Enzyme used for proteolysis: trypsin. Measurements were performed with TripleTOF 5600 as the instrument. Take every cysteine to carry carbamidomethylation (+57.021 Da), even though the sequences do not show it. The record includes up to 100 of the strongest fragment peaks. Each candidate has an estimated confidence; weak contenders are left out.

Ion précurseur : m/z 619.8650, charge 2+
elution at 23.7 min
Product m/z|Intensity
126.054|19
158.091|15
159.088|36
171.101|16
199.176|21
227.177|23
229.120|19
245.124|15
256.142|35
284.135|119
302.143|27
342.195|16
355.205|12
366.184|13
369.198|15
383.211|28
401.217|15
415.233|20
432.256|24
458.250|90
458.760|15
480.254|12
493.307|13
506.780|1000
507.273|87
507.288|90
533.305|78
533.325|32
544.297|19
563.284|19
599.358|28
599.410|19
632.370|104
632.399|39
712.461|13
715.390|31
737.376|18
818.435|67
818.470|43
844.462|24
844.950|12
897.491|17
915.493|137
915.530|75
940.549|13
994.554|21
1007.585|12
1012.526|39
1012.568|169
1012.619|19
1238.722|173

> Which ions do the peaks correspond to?
432.26 y4; 533.31 y5; 632.37 y6; 915.49 y8; 458.25 y8++; 1012.57 y9; 506.78 y9++; 227.18 b2; 158.09 y1-NH3; 245.12 y2-NH3; 302.14 y3-NH3; 415.23 y4-NH3; 401.22 y7-NH3++; 897.49 y8-H2O; 994.55 y9-H2O; 1238.72 precursor

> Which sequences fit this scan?
1. LIPPWVTLGSR (confident)

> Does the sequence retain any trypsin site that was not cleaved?
Missed sites: 0.

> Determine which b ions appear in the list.
b2.